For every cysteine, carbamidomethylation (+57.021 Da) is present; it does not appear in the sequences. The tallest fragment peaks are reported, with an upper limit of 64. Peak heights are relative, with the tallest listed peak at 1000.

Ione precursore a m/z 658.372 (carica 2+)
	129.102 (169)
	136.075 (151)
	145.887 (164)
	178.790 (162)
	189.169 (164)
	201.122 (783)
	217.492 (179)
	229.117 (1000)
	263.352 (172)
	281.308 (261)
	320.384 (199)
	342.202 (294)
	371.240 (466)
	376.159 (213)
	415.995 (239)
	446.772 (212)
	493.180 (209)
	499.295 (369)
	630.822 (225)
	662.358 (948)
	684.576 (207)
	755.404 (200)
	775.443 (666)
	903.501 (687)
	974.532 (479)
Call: DLLAQLYQPVR - high
Calculated monoisotopic mass: 1314.7296 Da
Cleavages seen: 7 of 10
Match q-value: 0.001
Termini: one end was not made by the enzyme
Peak annotations: 371.240 y3; 499.295 y4; 662.358 y5; 775.443 y6; 903.501 y7; 974.532 y8; 229.117 b2; 342.202 b3; 201.122 a2; 136.075 imm. Y

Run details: enzyme=trypsin. Spectra from Orbitrap Fusion Lumos, fragmentation method HCD.